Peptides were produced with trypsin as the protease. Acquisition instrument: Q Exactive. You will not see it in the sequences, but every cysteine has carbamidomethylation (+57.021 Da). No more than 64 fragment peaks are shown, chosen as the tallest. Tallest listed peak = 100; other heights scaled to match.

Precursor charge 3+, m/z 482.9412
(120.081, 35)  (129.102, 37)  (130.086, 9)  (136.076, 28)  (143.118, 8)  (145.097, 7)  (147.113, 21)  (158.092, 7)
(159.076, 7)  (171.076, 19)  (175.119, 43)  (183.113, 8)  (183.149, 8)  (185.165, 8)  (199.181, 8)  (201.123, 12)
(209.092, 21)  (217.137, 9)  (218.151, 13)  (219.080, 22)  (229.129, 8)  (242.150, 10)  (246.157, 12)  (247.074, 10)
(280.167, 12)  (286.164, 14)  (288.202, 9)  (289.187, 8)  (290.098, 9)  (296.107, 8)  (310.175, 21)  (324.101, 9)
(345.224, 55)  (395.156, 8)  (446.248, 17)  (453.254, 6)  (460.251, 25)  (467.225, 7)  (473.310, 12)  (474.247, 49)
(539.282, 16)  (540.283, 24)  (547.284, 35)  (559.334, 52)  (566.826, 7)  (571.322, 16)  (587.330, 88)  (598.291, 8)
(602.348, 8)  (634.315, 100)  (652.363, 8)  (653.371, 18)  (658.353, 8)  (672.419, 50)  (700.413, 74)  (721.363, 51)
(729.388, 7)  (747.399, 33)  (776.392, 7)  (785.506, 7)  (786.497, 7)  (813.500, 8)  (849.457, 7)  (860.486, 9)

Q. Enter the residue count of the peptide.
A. Residue count: 13.

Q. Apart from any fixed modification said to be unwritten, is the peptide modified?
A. No, none.

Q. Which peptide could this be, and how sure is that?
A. RPGYILLSSDVAR, probability 0.99

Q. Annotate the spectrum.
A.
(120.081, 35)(none)  (129.102, 37)(none)  (130.086, 9)(none)  (136.076, 28)(imm. Y)  (143.118, 8)(none)  (145.097, 7)(none)  (147.113, 21)(none)  (158.092, 7)(y_1-NH3)
(159.076, 7)(none)  (171.076, 19)(none)  (175.119, 43)(y_1)  (183.113, 8)(internal LS-H2O)  (183.149, 8)(none)  (185.165, 8)(none)  (199.181, 8)(none)  (201.123, 12)(internal LS)
(209.092, 21)(none)  (217.137, 9)(none)  (218.151, 13)(none)  (219.080, 22)(none)  (229.129, 8)(y_2-NH3)  (242.150, 10)(none)  (246.157, 12)(y_2)  (247.074, 10)(none)
(280.167, 12)(none)  (286.164, 14)(none)  (288.202, 9)(none)  (289.187, 8)(none)  (290.098, 9)(internal SSD)  (296.107, 8)(none)  (310.175, 21)(none)  (324.101, 9)(none)
(345.224, 55)(y_3)  (395.156, 8)(none)  (446.248, 17)(a_4)  (453.254, 6)(none)  (460.251, 25)(y_4)  (467.225, 7)(none)  (473.310, 12)(none)  (474.247, 49)(b_4)
(539.282, 16)(none)  (540.283, 24)(none)  (547.284, 35)(y_5)  (559.334, 52)(a_5)  (566.826, 7)(none)  (571.322, 16)(none)  (587.330, 88)(b_5)  (598.291, 8)(none)
(602.348, 8)(none)  (634.315, 100)(y_6)  (652.363, 8)(none)  (653.371, 18)(none)  (658.353, 8)(none)  (672.419, 50)(a_6)  (700.413, 74)(b_6)  (721.363, 51)(none)
(729.388, 7)(y_7-H2O)  (747.399, 33)(y_7)  (776.392, 7)(none)  (785.506, 7)(a_7)  (786.497, 7)(a_7 isotope)  (813.500, 8)(b_7)  (849.457, 7)(none)  (860.486, 9)(y_8)

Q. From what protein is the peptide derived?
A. Alpha-keto-acid decarboxylase (kdc, P9WG37), residues 170 to 182.

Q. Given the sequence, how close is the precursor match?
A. Calc. m/z 482.9403, error +1.9 ppm.